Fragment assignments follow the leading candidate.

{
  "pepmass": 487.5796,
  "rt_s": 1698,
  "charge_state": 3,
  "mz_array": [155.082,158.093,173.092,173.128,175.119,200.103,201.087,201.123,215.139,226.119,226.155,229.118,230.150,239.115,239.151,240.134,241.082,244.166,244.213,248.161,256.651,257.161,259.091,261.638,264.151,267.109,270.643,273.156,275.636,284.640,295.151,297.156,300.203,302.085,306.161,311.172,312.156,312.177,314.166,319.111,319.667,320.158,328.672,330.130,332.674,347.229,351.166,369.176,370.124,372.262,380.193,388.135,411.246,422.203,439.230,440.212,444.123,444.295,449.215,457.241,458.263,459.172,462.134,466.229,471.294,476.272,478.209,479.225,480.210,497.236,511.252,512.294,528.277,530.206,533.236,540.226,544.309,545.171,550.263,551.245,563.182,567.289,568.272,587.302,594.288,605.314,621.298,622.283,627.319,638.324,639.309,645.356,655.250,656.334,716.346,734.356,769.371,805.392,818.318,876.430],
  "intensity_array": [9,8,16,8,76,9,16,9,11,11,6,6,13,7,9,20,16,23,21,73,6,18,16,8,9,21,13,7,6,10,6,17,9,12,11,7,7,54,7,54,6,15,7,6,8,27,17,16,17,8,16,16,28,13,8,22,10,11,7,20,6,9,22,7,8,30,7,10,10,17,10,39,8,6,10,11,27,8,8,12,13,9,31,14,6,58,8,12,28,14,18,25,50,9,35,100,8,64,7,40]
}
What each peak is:
248.161 → y2+
347.229 → y3+
476.272 → y4+
605.314 → y5+
734.356 → y6+
805.392 → y7+
876.430 → y8+
257.161 → b2+
457.241 → b4+
656.334 → b6+
328.672 → b6++
230.150 → y2-H2O+
458.263 → y4-H2O+
587.302 → y5-H2O+
716.346 → y6-H2O+
239.151 → b2-H2O+
240.134 → b2-NH3+
369.176 → b3-NH3+
439.230 → b4-H2O+
440.212 → b4-NH3+
567.289 → b5-H2O+
568.272 → b5-NH3+
284.640 → b5-NH3++
638.324 → b6-H2O+
639.309 → b6-NH3+
319.667 → b6-H2O++
320.158 → b6-NH3++
330.130 → AEE internal
370.124 → EEE-H2O internal
388.135 → EEE internal
459.172 → AEEE internal
Best hit: QKEAQAAEEEVTK - 99%
PTMs: none
Formula: C60H101N17O25
Calculated monoisotopic mass: 1459.7155 Da
Mass error: +1.0 ppm
Matched intensity: 42%
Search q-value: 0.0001
Observed mass: 1459.717 Da
Apparently also in the isolation window: HEIC(+57.02)DYTGDKPK, charge 3, m/z 488.23; its peaks: y2+ 244.166, b2+ 267.109, y3+ 372.262, b3+ 380.193, b4+ 540.226, y5+ 544.309, y6+ 645.356, b5+ 655.250, b6+ 818.318

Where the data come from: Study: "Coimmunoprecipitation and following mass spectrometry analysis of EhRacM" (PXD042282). Sample: Entamoeba histolytica HM-1:IMSS. The sample: strain: HM-1:IMSS; material: trophozoites; genotype: empty vector (pEhEx-HA mock); treatment: DSP crosslinking; medium: BIS medium; extract: anti-HA co-immunoprecipitation eluate. The proteins were cleaved with trypsin. The instrument used was Orbitrap Fusion Lumos.